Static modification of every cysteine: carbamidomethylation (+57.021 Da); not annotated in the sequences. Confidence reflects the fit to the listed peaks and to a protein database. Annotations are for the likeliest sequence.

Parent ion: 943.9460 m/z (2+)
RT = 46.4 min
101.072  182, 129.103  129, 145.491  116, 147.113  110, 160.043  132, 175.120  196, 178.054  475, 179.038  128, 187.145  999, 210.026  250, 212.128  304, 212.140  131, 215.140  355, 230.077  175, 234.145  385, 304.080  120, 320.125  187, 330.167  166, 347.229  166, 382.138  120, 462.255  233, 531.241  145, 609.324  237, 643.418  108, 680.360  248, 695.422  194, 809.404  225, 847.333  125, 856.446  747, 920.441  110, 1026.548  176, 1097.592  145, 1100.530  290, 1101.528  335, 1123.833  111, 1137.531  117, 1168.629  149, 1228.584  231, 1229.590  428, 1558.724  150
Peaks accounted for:
147.113	y1
234.145	y2
347.229	y3
462.255	y4
609.324	y5
680.360	y6
809.404	y7
1100.530	y9
1228.584	y11
215.140	b2
330.167	b3
531.241	b5
129.103	y1-H2O
920.441	y8-NH3
187.145	a2
230.077	internal DN
101.072	imm(Q)
1101.528	y9 isotope
Best match: TIDNSQGAYQEAFDISK
Confidence: 99%
Modifications: none
Formula: C81H123N21O31
Calculated mass: 1885.8694 Da
Explained intensity: 51%
Backbone bonds with an ion: 12 of 16
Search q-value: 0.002
Protein's organism: Homo sapiens
Peptide ends: one end was not made by the enzyme
Stretches of unproven order: T1-I2, N4-S5, G7-A8, Y9-Q10

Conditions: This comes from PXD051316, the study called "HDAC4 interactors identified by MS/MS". The analysed material came from Homo sapiens. The sample: strain: SK-LMS-1; material: cell lysate; genotype: HDAC4-GFP expression; treatment: HDAC4-GFP pull-down (GFP-Trap beads); extract: immunoprecipitate, in-gel trypsin digest; method: nano LC-MS/MS, Top20 data-dependent acquisition. Digested with trypsin. Fragmentation type: HCD.